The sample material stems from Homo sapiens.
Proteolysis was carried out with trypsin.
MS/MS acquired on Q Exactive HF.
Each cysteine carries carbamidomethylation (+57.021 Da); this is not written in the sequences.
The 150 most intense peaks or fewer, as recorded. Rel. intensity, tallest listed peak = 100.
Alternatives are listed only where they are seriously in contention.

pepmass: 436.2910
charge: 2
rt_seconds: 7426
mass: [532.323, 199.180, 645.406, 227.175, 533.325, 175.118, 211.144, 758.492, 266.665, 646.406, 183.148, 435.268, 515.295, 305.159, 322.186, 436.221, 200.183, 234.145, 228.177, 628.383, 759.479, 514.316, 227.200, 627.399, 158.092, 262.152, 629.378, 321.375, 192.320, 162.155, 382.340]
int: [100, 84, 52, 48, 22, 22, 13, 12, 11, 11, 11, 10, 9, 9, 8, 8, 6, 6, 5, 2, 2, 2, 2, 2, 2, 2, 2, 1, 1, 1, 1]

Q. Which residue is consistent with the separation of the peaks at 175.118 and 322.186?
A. The interval measures 147.068 and matches phenylalanine (F), residue mass 147.068.

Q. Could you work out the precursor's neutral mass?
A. Evaluating 2 × (m/z − 1.00728) gives 870.567 Da.

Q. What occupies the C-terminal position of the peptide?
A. R = arginine.

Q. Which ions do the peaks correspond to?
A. y1 +R 175.118, y2 +F 322.186, y4 +PL 532.323, y4^2+ 266.665, y5 +L 645.406, y6 +L 758.492, b2 +LL 227.175, y1-NH3 158.092, y2-NH3 305.159, y4-H2O 514.316, y4-NH3 515.295, y5-NH3 628.383, a2 199.180, int. LP-CO 183.148, int. LP 211.144, a2 isotope 200.183, b2 isotope 228.177, y4 isotope 533.325, y5 isotope 646.406

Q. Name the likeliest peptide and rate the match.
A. {"LLLPLFR": 0.90, "ILLPLFR": 0.10}
The I/L forms fit the peaks equally well.

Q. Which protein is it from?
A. N-terminal Xaa-Pro-Lys N-methyltransferase 1 (NTMT1, Q9BV86), residues 79 to 85; number of other genes with the same peptide: 1.

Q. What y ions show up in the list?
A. y1, y2, y4, y5 and y6.

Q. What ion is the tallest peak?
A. Assignment for m/z 532.323: y4, i.e. the last 4 residues (PLFR), charge 1+.